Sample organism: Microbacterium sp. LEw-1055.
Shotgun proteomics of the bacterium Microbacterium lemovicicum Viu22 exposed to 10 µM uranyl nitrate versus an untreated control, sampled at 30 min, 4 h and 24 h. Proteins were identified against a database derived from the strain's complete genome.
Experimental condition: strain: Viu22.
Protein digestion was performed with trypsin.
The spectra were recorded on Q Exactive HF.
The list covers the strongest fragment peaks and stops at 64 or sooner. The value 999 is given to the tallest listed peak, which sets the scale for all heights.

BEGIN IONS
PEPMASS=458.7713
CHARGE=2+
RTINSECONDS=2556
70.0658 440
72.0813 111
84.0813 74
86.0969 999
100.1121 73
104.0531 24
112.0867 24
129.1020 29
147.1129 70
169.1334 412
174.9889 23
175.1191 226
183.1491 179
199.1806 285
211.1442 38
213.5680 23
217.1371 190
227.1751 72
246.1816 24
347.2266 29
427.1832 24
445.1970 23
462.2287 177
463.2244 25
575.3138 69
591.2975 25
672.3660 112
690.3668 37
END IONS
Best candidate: LLVDETVK
Probability: 99%
Modifications: none | Theoretical neutral mass: 915.5277 Da | Error: +0.4 ppm | Intensity explained: 46% | Cleavages seen: 5 of 7 | Neutral mass: 915.528 Da | Order not shown by the fragments: D4-E5
What each peak is:
| m/z | ion |
|---|---|
| 72.0813 | immonium V |
| 84.0813 | immonium K-17 |
| 86.0969 | immonium L/I |
| 129.1020 | y_1-18 |
| 147.1129 | y_1 |
| 199.1806 | a_2 |
| 227.1751 | b_2 |
| 246.1816 | y_2 |
| 347.2266 | y_3 |
| 591.2975 | y_5 |
| 690.3668 | y_6 |